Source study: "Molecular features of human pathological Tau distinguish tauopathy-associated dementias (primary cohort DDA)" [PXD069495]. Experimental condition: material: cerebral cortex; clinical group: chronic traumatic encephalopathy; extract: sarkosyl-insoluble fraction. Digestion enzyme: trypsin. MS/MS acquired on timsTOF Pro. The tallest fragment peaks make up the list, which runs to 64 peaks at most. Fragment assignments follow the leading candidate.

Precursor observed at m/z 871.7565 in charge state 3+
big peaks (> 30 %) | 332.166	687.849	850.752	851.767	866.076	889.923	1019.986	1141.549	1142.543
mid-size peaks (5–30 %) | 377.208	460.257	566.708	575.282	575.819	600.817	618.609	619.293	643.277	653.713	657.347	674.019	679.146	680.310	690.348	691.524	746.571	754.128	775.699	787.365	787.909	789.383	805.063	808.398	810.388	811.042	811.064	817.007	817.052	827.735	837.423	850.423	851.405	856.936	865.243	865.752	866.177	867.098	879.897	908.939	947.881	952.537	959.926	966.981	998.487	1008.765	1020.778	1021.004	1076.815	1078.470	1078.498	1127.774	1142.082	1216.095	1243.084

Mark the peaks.
b3+: 332.166
y3+: 377.208
b4+: 460.257
b5+: 575.282
y10++: 600.817
y5+: 619.293
y11++: 687.849
y6+: 690.348
b7+: 787.365
y13++: 787.909
y7+: 837.423
prec-CH4SO+++: 850.423
prec-H2O+++: 865.752
prec-NH3+++: 866.076
y17++: 1019.986
y19++: 1141.549

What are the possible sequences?
AIM[Oxidation]KDPDDHTVC[Propionamide]HLLFANQTEK (99%)

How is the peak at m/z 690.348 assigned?
Ion: y6+. m/z: 690.348. Corresponds to the last 6 residues (ANQTEK), charge 1+.

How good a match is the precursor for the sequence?
theoretical_mz=871.7527; error=+4.3 ppm.

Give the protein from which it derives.
NADH-cytochrome b5 reductase 3 (CYB5R3, P00387), residues 193 to 214.

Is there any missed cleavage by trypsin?
1 left uncut: after K4.